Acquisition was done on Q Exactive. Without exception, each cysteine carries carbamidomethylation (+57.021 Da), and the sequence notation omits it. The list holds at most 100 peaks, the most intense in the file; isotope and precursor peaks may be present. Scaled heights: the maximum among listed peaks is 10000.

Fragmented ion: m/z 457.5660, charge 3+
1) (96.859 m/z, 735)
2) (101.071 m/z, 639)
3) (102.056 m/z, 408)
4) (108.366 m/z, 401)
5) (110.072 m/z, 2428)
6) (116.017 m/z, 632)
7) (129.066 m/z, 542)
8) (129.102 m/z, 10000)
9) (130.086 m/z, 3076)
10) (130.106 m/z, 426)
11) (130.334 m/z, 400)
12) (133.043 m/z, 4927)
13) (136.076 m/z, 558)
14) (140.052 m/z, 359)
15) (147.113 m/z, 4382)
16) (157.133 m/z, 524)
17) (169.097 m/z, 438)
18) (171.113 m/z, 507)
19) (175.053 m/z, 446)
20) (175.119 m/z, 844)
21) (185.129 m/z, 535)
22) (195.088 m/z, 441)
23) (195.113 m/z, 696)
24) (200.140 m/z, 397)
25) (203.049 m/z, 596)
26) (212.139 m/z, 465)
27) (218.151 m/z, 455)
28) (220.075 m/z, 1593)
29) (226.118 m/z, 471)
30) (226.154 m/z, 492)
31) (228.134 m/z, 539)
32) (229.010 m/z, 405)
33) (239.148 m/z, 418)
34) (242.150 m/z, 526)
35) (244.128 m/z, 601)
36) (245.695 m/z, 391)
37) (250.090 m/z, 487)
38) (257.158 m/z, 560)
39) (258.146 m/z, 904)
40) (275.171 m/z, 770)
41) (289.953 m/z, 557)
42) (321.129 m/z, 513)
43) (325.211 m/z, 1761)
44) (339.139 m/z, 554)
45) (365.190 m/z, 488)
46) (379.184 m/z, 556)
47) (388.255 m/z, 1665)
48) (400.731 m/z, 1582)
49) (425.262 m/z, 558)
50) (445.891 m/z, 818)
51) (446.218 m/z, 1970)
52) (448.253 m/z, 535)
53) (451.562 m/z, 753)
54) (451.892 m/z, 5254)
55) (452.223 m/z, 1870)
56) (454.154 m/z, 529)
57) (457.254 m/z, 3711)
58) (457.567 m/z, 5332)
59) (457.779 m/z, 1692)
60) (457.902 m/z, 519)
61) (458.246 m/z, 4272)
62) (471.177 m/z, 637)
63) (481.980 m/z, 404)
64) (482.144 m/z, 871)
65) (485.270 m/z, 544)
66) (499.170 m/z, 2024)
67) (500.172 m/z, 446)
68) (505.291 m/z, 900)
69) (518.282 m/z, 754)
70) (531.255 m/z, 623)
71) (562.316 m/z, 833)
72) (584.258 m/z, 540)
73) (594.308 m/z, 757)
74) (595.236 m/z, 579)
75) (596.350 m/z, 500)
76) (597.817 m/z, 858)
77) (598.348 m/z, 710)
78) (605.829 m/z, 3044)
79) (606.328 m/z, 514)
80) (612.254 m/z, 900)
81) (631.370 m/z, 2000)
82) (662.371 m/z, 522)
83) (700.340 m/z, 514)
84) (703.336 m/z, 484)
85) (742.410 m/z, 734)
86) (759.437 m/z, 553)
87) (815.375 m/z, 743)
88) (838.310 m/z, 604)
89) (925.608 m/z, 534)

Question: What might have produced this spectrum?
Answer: CSNHLQDKIQK (0.99)

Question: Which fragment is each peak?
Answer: 147.113 = y_1+, 275.171 = y_2+, 388.255 = y_3+, 631.370 = y_5+, 759.437 = y_6+, 505.291 = y_8++, 562.316 = y_9++, 605.829 = y_10++, 499.170 = b_4+, 250.090 = b_4++, 612.254 = b_5+, 129.102 = y_1-H2O+, 130.086 = y_1-NH3+, 257.158 = y_2-H2O+, 258.146 = y_2-NH3+, 742.410 = y_6-NH3+, 482.144 = b_4-NH3+, 838.310 = b_7-NH3+, 133.043 = a_1+, 220.075 = a_2+, 471.177 = a_4+, 584.258 = a_5+, 451.562 = precursor-H2O+++, 451.892 = precursor-NH3+++, 457.567 = precursor+++, 242.150 = LQ internal, 244.128 = DK internal, 321.129 = SNH-H2O internal, 339.139 = SNH internal, 365.190 = NHL internal, 452.223 = SNHL internal, 485.270 = LQDK internal, 101.071 = immonium Q, 110.072 = immonium H, 130.106 = y_1-H2O+ M+1, 457.902 = precursor+++ M+1, 500.172 = b_4+ M+1, 606.328 = y_10++ M+1

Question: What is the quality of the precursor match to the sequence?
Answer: The calculated m/z comes out at 457.5664, for an error of -0.8 ppm.

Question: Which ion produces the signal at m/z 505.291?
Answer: The peak at m/z 505.291 belongs to y_8++, i.e. the last 8 residues (HLQDKIQK), charge 2+.

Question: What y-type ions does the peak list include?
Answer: y1, y2, y3, y5, y6, y8, y9 and y10.

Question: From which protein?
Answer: SAP30-binding protein (SAP30BP, Q9UHR5), residues 127 to 137.